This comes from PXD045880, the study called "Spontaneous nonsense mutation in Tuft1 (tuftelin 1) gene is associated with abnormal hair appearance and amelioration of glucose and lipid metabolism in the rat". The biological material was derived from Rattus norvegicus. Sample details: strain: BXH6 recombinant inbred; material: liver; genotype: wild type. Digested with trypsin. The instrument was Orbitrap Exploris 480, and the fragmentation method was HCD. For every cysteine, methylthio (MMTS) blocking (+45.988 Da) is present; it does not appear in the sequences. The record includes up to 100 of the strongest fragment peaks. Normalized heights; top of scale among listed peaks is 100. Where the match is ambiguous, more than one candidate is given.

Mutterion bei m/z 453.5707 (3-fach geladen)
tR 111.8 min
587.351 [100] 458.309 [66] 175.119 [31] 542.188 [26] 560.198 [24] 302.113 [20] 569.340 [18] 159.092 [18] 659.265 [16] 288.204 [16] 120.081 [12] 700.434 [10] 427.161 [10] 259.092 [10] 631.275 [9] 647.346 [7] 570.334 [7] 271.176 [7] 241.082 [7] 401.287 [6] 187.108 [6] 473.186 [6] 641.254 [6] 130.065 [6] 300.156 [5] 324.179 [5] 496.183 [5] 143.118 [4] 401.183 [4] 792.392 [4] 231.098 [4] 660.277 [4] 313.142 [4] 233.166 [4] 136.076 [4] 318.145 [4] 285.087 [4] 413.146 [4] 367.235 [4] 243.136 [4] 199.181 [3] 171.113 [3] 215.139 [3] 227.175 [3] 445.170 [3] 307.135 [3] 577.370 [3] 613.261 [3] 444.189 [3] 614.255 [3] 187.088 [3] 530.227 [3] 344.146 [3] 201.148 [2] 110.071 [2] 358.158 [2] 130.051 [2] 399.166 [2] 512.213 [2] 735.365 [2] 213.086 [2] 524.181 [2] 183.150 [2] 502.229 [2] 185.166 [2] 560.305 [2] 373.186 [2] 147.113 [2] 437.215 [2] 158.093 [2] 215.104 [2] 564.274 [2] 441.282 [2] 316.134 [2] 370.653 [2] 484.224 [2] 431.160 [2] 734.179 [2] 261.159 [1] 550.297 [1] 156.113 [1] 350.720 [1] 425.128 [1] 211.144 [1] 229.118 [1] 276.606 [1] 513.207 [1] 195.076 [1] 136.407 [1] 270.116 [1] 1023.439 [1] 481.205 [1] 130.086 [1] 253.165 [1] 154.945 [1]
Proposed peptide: EEWDVIEGLIR
Conf.: almost certain
Calculated mass: 1357.6878 Da | Share of listed intensity explained: 74% | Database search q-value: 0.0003 | Protein: 2,4-dienoyl-CoA reductase [(3E)-enoyl-CoA-producing], mitochondrial (Decr1, Q64591) | Protein's organism: Rattus norvegicus | Observed mass: 1357.690 Da
Peak assignments:
| m/z | ion |
|---|---|
| 143.118 | int GL-CO |
| 158.093 | y1-NH3 |
| 159.092 | imm. W |
| 171.113 | int GL |
| 175.119 | y1 |
| 187.108 | int DV-CO |
| 199.181 | int LI-CO |
| 201.148 | y3++ |
| 215.104 | int DV |
| 215.139 | int IE-CO |
| 227.175 | int LI |
| 231.098 | a2 |
| 241.082 | b2-H2O |
| 243.136 | int IE |
| 259.092 | b2 |
| 271.176 | y2-NH3 |
| 288.204 | y2 |
| 300.156 | int IEG |
| 302.113 | int WD |
| 350.720 | y6++ |
| 401.183 | int WDV |
| 401.287 | y3 |
| 427.161 | b3-H2O |
| 441.282 | y4-NH3 |
| 445.170 | b3 |
| 458.309 | y4 |
| 530.227 | int EWDV |
| 542.188 | b4-H2O |
| 560.198 | b4 |
| 569.340 | y5-H2O |
| 587.351 | y5 |
| 631.275 | a5 |
| 641.254 | b5-H2O |
| 659.265 | b5 |
| 700.434 | y6 |